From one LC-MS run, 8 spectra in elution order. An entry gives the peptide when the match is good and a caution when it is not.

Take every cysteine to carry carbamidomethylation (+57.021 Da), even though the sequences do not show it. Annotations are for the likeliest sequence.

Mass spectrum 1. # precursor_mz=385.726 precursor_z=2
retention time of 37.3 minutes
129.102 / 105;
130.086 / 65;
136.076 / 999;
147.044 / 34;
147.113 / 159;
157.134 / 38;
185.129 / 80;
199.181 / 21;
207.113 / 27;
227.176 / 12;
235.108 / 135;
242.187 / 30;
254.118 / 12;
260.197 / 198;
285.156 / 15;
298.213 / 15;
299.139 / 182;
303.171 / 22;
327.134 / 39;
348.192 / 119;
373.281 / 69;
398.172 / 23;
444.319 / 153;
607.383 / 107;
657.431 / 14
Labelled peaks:
129.10: y1-18
130.09: y1-17
147.11: y1
242.19: y2-18
260.20: y2
373.28: y3
398.17: b4
Putative IDs:
1. DGQPLLK - 0.60

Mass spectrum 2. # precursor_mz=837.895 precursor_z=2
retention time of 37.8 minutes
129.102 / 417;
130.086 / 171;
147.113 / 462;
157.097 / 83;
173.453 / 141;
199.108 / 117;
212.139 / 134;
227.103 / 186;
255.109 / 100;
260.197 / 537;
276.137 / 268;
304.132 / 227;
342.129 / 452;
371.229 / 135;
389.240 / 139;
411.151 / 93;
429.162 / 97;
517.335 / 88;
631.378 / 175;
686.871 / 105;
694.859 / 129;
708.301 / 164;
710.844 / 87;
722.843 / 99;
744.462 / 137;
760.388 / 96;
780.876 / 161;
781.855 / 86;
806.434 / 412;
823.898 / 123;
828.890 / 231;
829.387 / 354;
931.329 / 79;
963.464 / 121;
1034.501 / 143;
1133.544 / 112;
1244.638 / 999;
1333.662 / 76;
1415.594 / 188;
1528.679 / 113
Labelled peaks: no ion series assigned
Putative IDs: no confident match

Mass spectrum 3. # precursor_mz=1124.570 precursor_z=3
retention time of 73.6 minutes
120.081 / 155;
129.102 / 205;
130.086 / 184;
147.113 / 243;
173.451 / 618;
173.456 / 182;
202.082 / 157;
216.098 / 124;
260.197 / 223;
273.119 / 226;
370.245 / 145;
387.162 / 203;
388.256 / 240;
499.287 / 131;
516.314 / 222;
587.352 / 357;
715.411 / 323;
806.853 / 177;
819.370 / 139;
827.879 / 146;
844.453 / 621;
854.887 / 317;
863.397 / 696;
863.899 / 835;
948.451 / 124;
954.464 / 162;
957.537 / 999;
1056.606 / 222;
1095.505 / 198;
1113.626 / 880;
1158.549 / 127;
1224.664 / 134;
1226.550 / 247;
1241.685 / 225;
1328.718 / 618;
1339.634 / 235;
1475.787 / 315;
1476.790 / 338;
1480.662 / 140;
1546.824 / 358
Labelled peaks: no ion series assigned
Putative IDs: unknown

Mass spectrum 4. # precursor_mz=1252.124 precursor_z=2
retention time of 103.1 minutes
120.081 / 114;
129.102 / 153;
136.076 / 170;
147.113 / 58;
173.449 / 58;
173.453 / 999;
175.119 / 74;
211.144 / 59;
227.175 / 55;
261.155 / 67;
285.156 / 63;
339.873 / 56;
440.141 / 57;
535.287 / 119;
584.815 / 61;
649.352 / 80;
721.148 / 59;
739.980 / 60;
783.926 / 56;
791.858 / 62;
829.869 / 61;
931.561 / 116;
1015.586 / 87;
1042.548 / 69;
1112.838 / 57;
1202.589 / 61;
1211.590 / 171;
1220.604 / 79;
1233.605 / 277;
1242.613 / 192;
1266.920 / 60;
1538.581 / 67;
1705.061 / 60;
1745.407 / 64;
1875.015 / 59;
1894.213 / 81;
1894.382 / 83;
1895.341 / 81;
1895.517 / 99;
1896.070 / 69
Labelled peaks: no ion series assigned
Putative IDs: unidentified

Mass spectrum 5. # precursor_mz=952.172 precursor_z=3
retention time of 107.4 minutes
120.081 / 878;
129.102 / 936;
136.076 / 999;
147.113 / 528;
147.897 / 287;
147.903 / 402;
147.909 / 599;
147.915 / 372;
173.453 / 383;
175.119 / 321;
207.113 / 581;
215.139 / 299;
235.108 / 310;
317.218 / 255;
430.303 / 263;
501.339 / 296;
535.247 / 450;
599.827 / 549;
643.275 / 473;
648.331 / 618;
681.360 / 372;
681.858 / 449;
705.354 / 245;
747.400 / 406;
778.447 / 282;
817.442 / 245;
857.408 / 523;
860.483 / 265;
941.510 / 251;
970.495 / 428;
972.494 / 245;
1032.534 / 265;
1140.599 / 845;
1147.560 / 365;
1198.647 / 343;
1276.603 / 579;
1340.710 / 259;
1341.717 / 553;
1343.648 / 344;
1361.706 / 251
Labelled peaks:
129.10: y1-18
136.08: imm(Y)
147.11: y1
643.28: y5
857.41: y7
970.50: y8
1140.60: y10
1340.71: y12
Putative IDs:
1. LKGQTGVEMEALTGVSIGLLTIYDMSK - 0.60
Probably mixed in: SFSIKVEGNCDEFGTDEYNYALGLK (3+), giving b2 235.11, y3 317.22, y4 430.30, y5 501.34, y7 778.45, y8 941.51, y12 1343.65

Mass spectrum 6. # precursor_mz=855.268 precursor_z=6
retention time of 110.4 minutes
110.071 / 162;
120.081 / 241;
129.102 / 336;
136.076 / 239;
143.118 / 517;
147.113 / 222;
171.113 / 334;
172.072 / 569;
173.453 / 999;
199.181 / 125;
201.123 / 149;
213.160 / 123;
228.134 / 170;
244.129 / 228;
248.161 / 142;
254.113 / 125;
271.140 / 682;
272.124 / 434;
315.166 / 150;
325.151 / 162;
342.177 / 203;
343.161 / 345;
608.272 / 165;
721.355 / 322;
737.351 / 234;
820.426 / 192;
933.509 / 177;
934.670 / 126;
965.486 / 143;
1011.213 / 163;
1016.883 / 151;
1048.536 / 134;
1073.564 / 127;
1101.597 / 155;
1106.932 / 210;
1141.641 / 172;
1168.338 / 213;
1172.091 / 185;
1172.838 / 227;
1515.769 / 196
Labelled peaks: no ion series assigned
Putative IDs: unknown

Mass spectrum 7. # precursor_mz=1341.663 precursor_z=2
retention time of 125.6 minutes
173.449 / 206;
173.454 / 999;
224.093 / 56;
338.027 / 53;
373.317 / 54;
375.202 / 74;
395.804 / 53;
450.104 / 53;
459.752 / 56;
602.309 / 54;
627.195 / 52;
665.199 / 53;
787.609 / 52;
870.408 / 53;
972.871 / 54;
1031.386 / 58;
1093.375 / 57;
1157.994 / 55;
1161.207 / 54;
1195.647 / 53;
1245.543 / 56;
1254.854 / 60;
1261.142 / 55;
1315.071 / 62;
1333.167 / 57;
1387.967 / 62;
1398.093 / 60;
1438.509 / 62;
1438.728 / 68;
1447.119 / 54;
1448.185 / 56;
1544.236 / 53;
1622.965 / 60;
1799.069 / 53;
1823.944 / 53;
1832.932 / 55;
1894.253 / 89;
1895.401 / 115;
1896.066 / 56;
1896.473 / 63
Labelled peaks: no ion series assigned
Putative IDs: unknown

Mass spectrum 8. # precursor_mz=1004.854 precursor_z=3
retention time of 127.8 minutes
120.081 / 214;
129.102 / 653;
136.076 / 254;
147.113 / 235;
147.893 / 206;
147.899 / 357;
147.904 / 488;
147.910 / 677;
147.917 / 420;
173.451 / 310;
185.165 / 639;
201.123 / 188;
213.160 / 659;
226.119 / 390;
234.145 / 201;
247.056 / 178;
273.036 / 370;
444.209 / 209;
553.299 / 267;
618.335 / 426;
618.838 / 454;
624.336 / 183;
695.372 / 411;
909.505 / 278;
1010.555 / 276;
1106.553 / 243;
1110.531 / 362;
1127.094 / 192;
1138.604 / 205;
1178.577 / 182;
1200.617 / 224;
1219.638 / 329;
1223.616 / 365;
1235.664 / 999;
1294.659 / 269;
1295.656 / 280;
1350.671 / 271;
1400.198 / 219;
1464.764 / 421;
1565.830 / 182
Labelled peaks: no ion series assigned
Putative IDs: no peptide assigned

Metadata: Species listed for the study: Sulfurospirillum multivorans and Sulfurospirillum cavolei NBRC 109482. Proteomics of Sulfurospirillum multivorans and Sulfurospirillum cavolei to study fermentative hydrogen production. Cells were grown on pyruvate alone (fermentation) or pyruvate with fumarate as electron acceptor (respiration), and their proteomes were compared to identify the hydrogenase and enzymes involved in fermentation. Cells lysed by bead mill; crude extract run briefly into SDS gel, band excised, reduced, alkylated, trypsin digested, ZipTip desalted; nano-LC C18 90 min gradient, Orbitrap Fusion DDA with HCD. Sample details: material: cells; extract: crude extract, short SDS gel cleanup. Digestion: trypsin. Measured on Orbitrap Fusion (HCD).